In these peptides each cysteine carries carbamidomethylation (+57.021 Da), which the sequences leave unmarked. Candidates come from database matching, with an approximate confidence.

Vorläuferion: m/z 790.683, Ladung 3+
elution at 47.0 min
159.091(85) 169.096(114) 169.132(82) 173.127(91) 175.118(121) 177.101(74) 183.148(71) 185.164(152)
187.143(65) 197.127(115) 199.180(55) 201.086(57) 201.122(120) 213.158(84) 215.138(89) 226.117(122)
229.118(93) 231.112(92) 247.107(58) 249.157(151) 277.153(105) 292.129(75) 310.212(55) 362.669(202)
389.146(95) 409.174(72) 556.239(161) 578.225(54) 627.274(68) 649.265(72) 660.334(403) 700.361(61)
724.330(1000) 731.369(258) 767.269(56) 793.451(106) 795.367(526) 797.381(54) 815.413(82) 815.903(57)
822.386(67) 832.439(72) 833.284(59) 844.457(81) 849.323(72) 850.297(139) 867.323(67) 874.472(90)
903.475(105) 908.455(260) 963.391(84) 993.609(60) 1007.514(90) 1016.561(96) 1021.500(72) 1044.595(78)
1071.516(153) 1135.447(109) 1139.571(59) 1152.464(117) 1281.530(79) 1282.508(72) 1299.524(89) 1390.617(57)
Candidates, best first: no confident match
Neutral mass: 2369.027 Da

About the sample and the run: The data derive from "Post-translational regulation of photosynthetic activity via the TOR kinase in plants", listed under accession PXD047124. Organism of origin: Nicotiana benthamiana. Recorded for this sample: material: leaf; treatment: biotin labelling; time: 30 min; extract: streptavidin enrichment of biotinylated proteins. The proteins had been digested by trypsin. Recorded with HCD fragmentation (instrument: Q Exactive).